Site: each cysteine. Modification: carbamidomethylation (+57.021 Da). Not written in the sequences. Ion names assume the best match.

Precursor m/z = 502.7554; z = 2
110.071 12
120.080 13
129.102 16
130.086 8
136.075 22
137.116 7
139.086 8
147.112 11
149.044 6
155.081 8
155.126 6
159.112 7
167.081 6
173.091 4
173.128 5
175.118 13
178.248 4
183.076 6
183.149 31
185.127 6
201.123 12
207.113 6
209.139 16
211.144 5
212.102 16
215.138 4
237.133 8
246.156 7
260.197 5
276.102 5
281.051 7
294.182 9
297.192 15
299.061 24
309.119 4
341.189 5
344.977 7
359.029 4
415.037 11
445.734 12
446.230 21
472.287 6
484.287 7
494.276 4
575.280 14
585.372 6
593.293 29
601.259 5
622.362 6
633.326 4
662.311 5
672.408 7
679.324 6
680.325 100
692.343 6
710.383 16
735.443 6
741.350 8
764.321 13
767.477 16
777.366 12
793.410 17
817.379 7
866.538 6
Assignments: y1 +R(+10) at 185.127, y5 at 593.293, y6 +S at 680.325, y7 +I at 793.410, y8²⁺ +P at 445.734, b3 +GGP at 212.102, y5-H2O at 575.280, y6-H2O at 662.311, imm. F at 120.080
Likeliest peptide: GGPISFSSSR(+10) (confidence 0.99)
PTMs: a heavy SILAC label on R10
Elemental formula: C36[13C]6H67N9[15N]4O15
Theoretical neutral mass: 1003.4962 Da
Share of listed intensity explained: 30%
Bond coverage: 5 of 9
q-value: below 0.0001
Protein's organism: Homo sapiens
Precursor neutral mass: 1003.496 Da

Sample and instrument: The sample is from Homo sapiens. The digestion used trypsin. Precursors were fragmented using HCD; instrument: Orbitrap Fusion Lumos.